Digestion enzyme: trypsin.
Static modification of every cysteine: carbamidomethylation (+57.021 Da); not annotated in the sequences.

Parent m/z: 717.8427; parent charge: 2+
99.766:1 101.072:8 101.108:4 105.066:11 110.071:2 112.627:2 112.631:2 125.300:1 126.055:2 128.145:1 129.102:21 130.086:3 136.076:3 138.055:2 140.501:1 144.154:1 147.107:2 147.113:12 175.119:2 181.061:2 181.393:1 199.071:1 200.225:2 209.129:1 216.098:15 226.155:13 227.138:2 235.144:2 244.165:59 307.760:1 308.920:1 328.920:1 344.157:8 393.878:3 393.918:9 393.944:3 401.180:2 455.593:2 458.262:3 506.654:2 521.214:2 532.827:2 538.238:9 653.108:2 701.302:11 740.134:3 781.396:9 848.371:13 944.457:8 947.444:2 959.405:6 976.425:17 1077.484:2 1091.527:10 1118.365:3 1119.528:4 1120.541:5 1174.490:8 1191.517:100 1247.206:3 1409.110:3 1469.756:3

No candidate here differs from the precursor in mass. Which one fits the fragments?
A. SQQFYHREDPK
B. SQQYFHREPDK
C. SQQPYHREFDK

It's A: SQQFYHREDPK. Ion types: b and y; matched: 9 for A, 6 for B and 4 for C.

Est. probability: 99%
Labelled peaks: immonium Q 101.072, immonium K 101.108, immonium H 110.071, y1-H2O 129.102, y1-NH3 130.086, immonium Y 136.076, y1 147.113, b2-NH3 199.071, b2 216.098, y2-H2O 226.155, y2-NH3 227.138, y2 244.165, b3 344.157, internal RED 401.180, internal HRED 538.238, y6 781.396, y7 944.457, b7 947.444, y8 1091.527, b9-NH3 1174.490, b9 1191.517